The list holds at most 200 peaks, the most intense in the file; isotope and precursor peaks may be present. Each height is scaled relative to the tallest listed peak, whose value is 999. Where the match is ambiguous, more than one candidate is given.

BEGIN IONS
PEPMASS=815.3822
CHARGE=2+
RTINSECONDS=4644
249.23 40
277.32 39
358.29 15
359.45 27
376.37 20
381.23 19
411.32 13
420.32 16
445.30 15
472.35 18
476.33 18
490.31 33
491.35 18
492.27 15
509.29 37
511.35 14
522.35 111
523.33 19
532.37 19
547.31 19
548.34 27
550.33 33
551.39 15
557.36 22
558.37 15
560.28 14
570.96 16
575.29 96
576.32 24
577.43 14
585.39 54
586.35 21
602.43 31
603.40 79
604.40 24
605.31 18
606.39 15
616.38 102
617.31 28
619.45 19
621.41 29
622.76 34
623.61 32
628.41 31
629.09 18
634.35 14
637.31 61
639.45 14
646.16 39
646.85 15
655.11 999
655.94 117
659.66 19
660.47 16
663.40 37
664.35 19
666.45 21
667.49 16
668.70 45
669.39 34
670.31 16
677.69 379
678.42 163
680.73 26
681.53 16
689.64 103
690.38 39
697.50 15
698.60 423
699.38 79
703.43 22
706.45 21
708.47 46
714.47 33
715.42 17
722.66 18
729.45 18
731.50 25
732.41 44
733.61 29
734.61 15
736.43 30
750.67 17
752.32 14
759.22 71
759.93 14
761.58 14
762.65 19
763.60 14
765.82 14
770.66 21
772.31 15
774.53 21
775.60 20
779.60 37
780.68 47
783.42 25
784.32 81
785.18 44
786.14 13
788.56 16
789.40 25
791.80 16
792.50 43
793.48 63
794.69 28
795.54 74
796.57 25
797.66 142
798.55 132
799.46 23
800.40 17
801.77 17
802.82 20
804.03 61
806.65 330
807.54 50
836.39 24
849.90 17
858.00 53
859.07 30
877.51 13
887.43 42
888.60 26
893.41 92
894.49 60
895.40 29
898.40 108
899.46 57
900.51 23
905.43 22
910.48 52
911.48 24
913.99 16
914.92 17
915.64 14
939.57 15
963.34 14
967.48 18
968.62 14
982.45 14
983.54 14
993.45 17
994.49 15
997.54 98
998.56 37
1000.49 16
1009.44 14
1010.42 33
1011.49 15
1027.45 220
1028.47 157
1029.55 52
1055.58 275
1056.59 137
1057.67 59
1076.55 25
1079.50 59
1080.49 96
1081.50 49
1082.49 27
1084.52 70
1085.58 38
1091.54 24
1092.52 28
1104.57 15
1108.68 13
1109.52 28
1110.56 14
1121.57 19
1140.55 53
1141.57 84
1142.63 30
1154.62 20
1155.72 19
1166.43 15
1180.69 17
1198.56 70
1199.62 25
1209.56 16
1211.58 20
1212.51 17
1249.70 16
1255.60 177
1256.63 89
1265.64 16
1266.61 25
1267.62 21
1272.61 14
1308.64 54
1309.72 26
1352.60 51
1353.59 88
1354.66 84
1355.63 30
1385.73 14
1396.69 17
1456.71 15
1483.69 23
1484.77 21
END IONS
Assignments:
490.31,b5
509.29,y4
575.29,a6
585.39,b6-H2O
586.35,b6-H2O M+1
603.40,b6
604.40,b6 M+1
637.31,y5
655.11,y11++
698.60,y12++
732.41,b7
784.32,y6
785.18,y6 M+1
806.65,precursor-H2O++
898.40,y7
899.46,y7 M+1
1010.42,y8-NH3
1011.49,y8-NH3 M+1
1027.45,y8
1028.47,y8 M+1
1140.55,y9
1308.64,y11
1309.72,y11 M+1
1483.69,b13
1484.77,b13 M+1
Candidate peptides: {"SFSPAIENFQQM[Oxidation]SK": 0.99}
Observed mass: 1628.750 Da
Residues whose order the peaks leave open: S1-F2, P4-A5, Q11-S13

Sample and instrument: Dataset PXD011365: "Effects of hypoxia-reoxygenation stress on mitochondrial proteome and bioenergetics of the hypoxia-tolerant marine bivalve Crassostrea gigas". The material is from Magallana gigas. Protease for the digest: trypsin. Ions fragmented via CID. The fragment scans are low resolution (about ±0.5 m/z).